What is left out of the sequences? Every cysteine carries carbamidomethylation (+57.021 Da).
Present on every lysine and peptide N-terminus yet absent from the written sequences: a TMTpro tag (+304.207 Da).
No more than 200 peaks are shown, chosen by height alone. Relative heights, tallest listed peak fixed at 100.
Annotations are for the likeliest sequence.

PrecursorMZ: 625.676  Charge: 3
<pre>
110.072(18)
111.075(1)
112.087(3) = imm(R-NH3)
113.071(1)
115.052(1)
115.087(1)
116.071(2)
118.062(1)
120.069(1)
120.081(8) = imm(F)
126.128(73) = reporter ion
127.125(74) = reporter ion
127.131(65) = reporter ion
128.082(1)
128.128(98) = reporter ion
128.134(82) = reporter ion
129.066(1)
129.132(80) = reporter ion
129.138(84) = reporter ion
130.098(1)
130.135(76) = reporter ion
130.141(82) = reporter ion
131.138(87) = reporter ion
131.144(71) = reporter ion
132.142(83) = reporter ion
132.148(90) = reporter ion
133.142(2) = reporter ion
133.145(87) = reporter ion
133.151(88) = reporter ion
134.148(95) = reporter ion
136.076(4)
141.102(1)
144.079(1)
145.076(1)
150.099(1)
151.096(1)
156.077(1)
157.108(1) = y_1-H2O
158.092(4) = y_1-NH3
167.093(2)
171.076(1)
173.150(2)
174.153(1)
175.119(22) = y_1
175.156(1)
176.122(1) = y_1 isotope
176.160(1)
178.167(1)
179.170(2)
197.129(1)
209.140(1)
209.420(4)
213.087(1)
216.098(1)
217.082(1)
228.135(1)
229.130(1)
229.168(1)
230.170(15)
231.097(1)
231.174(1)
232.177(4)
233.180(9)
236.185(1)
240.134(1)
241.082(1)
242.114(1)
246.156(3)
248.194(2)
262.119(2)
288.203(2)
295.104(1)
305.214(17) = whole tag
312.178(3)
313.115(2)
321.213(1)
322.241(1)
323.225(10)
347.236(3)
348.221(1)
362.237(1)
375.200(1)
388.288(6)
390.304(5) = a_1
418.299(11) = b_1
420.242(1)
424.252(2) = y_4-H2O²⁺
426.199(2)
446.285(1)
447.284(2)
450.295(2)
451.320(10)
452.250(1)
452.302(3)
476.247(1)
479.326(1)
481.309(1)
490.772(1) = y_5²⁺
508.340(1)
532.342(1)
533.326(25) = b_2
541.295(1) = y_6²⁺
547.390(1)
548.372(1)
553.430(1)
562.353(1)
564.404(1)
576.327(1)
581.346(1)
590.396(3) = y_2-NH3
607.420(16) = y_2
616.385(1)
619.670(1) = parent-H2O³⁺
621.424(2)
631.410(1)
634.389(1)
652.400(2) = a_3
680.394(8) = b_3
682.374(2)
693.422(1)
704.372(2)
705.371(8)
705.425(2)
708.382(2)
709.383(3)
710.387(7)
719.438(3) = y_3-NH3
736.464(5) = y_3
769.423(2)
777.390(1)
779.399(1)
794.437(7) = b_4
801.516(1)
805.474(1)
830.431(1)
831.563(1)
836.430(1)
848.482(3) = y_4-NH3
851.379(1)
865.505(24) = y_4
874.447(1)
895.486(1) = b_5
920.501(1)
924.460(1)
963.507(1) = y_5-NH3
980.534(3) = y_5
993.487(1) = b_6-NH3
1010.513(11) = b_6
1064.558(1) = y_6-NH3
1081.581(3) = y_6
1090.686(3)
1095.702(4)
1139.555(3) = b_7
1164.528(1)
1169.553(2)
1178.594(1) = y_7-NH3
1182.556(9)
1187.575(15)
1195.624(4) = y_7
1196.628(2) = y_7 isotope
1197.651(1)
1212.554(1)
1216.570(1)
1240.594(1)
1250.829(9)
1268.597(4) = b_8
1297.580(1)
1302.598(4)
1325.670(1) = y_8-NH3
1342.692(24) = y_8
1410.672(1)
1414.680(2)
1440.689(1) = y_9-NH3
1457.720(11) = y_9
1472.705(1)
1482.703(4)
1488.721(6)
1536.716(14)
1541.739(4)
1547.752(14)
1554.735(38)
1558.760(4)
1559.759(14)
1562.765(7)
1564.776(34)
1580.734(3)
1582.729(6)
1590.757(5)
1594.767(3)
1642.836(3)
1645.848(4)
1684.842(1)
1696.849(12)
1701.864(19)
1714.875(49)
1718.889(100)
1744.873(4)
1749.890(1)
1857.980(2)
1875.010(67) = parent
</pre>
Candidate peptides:
- LDFNTDEEKR (confidence 99%)
Molecular formula: C69[13C]14H133N17[15N]4O27; Monoisotopic mass: 1874.0031 Da; Share of listed intensity explained: 73%; Cleavages seen: 9 of 9; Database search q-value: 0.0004; Organism: Python bivittatus; Measured neutral mass: 1874.006 Da; Order not fixed by the main ion series: none

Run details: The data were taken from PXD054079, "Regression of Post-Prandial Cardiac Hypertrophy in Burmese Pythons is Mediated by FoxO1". Taxonomy: Python bivittatus. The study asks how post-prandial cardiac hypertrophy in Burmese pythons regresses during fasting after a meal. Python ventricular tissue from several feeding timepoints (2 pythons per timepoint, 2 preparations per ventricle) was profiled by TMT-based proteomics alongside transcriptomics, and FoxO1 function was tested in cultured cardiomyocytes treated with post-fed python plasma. Recorded for this sample: material: heart ventricle tissue; mixed: pooled feeding timepoints (TMT multiplex). enzyme=trypsin. MS used: Q Exactive HF-X. Processing: isotope clusters collapsed and converted to charge 1; other peaks left as measured.